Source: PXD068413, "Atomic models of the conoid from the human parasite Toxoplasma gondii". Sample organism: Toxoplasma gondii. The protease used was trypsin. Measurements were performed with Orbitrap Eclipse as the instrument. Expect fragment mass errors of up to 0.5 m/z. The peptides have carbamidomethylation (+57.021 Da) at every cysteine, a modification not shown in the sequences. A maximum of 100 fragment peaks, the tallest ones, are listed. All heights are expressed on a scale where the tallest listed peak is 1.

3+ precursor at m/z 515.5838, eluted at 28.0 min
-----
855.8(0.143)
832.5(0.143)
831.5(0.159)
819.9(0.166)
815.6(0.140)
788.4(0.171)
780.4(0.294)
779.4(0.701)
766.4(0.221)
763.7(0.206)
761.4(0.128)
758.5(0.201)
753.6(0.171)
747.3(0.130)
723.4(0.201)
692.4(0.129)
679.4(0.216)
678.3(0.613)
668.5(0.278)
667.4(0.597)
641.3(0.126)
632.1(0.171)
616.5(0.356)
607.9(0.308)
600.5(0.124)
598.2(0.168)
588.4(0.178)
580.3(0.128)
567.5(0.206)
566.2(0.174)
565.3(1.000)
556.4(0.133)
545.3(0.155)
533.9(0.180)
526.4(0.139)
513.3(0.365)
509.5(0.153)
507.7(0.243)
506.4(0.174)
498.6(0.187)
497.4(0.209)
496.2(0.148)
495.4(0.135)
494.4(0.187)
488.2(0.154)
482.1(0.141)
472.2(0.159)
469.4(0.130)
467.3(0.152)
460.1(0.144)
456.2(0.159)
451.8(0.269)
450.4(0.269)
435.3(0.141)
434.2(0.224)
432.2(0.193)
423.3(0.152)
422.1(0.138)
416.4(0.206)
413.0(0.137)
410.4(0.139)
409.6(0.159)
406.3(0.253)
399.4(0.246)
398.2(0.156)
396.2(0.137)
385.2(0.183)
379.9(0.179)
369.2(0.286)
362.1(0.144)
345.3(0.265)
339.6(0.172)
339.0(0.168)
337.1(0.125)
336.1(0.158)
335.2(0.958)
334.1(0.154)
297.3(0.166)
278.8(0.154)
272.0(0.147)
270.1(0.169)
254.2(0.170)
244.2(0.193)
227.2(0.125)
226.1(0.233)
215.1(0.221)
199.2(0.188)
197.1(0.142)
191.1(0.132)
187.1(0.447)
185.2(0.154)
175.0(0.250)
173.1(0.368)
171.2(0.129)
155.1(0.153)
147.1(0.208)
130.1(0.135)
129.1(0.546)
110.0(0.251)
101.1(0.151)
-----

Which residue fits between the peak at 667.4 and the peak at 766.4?
Between the peaks lies a gap of 99.0, matching valine (V), for which the residue mass is 99.1.

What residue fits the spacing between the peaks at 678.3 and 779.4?
Spacing 101.1 -> threonine (T), residue mass 101.0.

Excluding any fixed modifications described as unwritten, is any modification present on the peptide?
The answer is no.

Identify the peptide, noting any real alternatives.
KDPATPGVTLDDCR
Probability: 99%
Runners-up: none in contention

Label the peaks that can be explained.
335.2	y2
565.3	y4
678.3	y5
779.4	y6
567.5	y10²⁺
244.2	b2
513.3	b5
667.4	b7
766.4	b8
432.2	y3-H2O
761.4	y6-H2O
566.2	y4 iso1
668.5	b7 iso1
679.4	y5 iso1
780.4	y6 iso1

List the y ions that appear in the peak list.
y2, y4, y5, y6 and y10.

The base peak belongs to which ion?
m/z 565.3 is labelled y4, which refers to the last 4 residues (DDCR), charge 1+.

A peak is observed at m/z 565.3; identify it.
At m/z 565.3 the ion is y4, which denotes the last 4 residues (DDCR), charge 1+.